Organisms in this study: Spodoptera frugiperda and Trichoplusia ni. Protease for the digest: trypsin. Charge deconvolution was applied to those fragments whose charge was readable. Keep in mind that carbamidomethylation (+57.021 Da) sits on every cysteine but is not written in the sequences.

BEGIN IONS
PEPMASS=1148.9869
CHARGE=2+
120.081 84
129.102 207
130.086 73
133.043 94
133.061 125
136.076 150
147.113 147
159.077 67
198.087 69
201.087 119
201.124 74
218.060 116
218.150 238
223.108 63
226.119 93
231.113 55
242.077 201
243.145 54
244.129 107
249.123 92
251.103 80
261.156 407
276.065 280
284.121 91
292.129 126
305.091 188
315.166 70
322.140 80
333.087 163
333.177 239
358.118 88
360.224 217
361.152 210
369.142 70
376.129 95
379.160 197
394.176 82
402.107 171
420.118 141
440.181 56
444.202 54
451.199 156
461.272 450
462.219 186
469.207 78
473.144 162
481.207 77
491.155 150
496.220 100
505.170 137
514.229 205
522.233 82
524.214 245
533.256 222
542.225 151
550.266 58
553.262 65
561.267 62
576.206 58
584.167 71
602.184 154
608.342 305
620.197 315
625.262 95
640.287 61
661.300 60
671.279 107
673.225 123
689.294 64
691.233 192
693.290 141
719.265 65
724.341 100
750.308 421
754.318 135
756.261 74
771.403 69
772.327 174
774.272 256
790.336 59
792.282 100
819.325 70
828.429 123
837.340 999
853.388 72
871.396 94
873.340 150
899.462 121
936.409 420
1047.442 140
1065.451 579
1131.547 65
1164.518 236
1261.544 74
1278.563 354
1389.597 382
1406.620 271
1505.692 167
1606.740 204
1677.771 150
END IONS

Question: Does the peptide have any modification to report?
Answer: No reportable modification.

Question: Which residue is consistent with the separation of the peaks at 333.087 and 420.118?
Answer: Here the gap is 87.031, a match for serine (S) with its residue mass of 87.032.

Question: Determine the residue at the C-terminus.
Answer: It is lysine (K).

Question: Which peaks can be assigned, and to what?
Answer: y(1) +K 147.11 | y(2) +A 218.15 | y(3) +D 333.18 | y(4) +E 462.22 | y(5) +A 533.26 | y(6) +C 693.29 | y(7) +G 750.31 | y(8) +S 837.34 | y(9) +V 936.41 | y(10) +E 1065.45 | y(11) +V 1164.52 | y(12) +N 1278.56 | y(13) +Q 1406.62 | y(14) +V 1505.69 | y(15) +T 1606.74 | y(16) +A 1677.77 | b(2) +DC 276.07 | b(3) +G 333.09 | b(4) +S 420.12 | b(5) +A 491.16 | b(6) +E 620.20 | b(7) +A 691.23 | b(8) +T 792.28 | y(1)-H2O 129.10 | y(1)-NH3 130.09 | y(2)-NH3 201.12 | y(3)-H2O 315.17 | y(8)-H2O 819.33 | y(10)-H2O 1047.44 | y(12)-NH3 1261.54 | y(13)-NH3 1389.60 | b(4)-H2O 402.11 | b(5)-H2O 473.14 | b(6)-H2O 602.18 | b(7)-H2O 673.23 | b(8)-H2O 774.27 | b(9)-H2O 873.34 | a(3) 305.09 | SA internal 159.08 | AE internal 201.09 | CG internal 218.06 | VSG-H2O internal 226.12 | VSG internal 244.13 | CGSA internal 376.13 | imm C(cam) 133.04

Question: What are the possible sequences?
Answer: DCGSAEATVQNVEVSGCAEDAK
Reliability: 99%

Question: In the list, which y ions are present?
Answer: y1, y2, y3, y4, y5, y6, y7, y8, y9, y10, y11, y12, y13, y14, y15 and y16.